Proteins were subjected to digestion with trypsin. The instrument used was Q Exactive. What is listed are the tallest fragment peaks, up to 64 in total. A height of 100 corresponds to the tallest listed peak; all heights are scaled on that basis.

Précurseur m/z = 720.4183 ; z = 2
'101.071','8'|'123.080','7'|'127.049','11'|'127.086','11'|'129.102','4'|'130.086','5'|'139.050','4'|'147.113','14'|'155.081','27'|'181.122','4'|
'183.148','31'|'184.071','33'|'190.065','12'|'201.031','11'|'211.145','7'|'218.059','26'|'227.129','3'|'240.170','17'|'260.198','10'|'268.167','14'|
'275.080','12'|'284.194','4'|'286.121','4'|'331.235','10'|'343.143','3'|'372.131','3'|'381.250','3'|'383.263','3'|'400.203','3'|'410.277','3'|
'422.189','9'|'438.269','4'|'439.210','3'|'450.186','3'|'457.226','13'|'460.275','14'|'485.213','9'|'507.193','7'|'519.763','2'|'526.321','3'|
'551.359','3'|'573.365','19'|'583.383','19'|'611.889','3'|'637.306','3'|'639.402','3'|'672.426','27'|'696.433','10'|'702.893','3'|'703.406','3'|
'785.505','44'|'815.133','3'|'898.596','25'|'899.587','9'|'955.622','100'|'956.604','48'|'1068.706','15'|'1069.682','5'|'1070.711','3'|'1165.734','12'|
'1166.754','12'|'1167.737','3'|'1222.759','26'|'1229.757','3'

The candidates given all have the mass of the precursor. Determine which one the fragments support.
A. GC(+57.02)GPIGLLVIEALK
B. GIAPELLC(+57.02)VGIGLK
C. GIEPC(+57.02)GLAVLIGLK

A, namely GC(+57.02)GPIGLLVIEALK. Compare the matched b and y ions: 18 for A, 2 for B and 2 for C.

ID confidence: 99%
What each peak is: internal-GP-CO at 127.086, y1-H2O at 129.102, y1-NH3 at 130.086, y1 at 147.113, internal-GP at 155.081, internal-PI-CO at 183.148, a2 at 190.065, internal-PI at 211.145, b2 at 218.059, y2 at 260.198, internal-GPI at 268.167, b3 at 275.080, internal-IGL at 284.194, y3 at 331.235, b4 at 372.131, internal-PIGL at 381.250, internal-GLLV at 383.263, y4 at 460.275, b5 at 485.213, y5 at 573.365, y11++ at 583.383, y12++ at 611.889, b7-H2O at 637.306, y6 at 672.426, y7 at 785.505, y8 at 898.596, y9 at 955.622, y10 at 1068.706, y11 at 1165.734, y12 at 1222.759